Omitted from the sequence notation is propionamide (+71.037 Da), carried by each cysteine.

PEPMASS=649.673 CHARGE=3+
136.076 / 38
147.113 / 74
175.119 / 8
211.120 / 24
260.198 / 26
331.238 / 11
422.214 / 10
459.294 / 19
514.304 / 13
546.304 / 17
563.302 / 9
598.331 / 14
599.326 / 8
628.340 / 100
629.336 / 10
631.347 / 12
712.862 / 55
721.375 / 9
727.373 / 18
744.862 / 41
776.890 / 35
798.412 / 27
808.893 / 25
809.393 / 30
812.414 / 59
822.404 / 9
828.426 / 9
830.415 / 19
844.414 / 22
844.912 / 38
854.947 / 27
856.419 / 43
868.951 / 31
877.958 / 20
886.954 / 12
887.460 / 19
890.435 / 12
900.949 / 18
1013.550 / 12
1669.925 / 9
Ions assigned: 628.34 -> parent-CH4SO³⁺ | 147.11 -> y1 | 856.42 -> b7 | 744.86 -> b12²⁺ | 844.91 -> b14²⁺ M+1 | 809.39 -> b13²⁺ M+1 | 260.20 -> y2 | 808.89 -> b13²⁺ | 211.12 -> b2-NH3 | 844.41 -> b14²⁺ | 459.29 -> y4 | 900.95 -> b15²⁺ | 727.37 -> b6 | 546.30 -> y9²⁺ | 598.33 -> b5 | 514.30 -> y9-CH4SO²⁺ | 331.24 -> y3 | 822.40 -> y7 | 563.30 -> b9²⁺ | 828.43 -> a7
Possible sequences:
1. ARQLEEELRTM[+15.9949]DQALK (99%)
Chemical formula: C80H139N25O29S; Monoisotopic mass: 1945.9891 Da; Explained intensity: 56%; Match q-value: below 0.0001; Order not shown by the fragments: A1-E5, L8-R9, T10-D12

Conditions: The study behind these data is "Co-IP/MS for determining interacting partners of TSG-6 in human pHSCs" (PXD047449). Biological source: Homo sapiens. The digest was prepared with trypsin. Spectra were recorded on Orbitrap Fusion using HCD fragmentation.